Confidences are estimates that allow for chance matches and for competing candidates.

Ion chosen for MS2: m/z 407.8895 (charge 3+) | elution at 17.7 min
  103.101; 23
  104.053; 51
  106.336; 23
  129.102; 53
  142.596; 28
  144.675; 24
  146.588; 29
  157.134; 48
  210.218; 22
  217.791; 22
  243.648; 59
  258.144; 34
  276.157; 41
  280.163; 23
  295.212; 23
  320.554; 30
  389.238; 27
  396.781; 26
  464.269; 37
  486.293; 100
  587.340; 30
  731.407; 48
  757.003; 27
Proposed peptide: VKEFMTPLEK
Conf.: 0.90
Competing matches: nothing close
Formula: C56H92N12O16S
Precursor error: -0.7 ppm
Share of listed intensity explained: 48%
Cleavages seen: 4 of 9
Source protein: IMP dehydrogenase (CPZ25_008460, A0A4P9C9K0)
Position in protein: 163-172
Taxon: Eubacterium maltosivorans
Assigned peaks:
  104.053 immonium M
  129.102 y1-H2O
  243.648 y4(2+)
  258.144 y2-H2O
  276.157 y2
  389.238 y3
  486.293 y4
  587.340 y5

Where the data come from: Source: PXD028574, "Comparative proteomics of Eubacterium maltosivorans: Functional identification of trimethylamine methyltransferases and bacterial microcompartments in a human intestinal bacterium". The sample was taken from Eubacterium maltosivorans. Recorded for this sample: material: cells; medium: basal medium with 2.5 g/L peptone and 2.5 g/L yeast extract; treatment: carnitine; dose: 20 mM; time: late exponential phase. The enzyme used for digestion was trypsin. Peptides were fragmented with HCD and the spectra were recorded on Orbitrap Exploris 480.